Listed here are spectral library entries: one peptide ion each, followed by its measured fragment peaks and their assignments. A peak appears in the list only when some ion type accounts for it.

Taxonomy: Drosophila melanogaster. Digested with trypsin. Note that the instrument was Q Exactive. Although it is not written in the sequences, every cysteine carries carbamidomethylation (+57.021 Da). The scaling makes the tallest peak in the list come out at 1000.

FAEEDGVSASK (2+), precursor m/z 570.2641
120.081; 1000 <imm(F)>
129.103; 106 <y1-H2O>
147.113; 70 <y1>
191.118; 491 <a2>
219.112; 313 <b2>
234.145; 51 <y2>
392.213; 83 <y4>
548.304; 89 <y6>
663.330; 82 <y7>
792.376; 437 <y8>
921.430; 219 <y9>
Confidence: 99%